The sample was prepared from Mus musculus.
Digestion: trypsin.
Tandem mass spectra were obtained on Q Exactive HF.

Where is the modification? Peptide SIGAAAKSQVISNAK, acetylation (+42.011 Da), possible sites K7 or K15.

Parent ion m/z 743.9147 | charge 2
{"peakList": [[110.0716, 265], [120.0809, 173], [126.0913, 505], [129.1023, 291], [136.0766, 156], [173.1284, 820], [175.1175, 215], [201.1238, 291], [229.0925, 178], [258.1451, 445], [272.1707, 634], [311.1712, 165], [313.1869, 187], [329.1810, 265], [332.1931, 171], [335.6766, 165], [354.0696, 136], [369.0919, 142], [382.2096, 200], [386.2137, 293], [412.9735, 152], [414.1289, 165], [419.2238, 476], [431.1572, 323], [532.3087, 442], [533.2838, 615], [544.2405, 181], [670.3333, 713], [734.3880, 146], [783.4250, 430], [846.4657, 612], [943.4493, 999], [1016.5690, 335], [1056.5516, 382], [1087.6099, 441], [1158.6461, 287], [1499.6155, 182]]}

On the basis of y4 at 419.2238, y5 at 532.3087 and y8 at 846.4657, the site that fits is K7, not K15. It is on K7, making the peptide SIGAAAK[+42.0106]SQVISNAK.

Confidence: very strong, 99%
Interpreted peaks: 332.1931 y3 | 419.2238 y4 | 532.3087 y5 | 846.4657 y8 | 1016.5690 y9 | 1087.6099 y10 | 1158.6461 y11 | 201.1238 b2 | 258.1451 b3 | 329.1810 b4 | 129.1023 y1-18 | 311.1712 b4-18 | 382.2096 b5-18 | 173.1284 a2 | 313.1869 int(AAK[+42.0106]) | 126.0913 imm K(ac)-17
Probable co-eluting peptide: DSNNLC[+57.0215]LHFNPR (2+), giving 175.1175 y1 | 272.1707 y2 | 386.2137 y3 | 533.2838 y4 | 783.4250 y6 | 943.4493 y7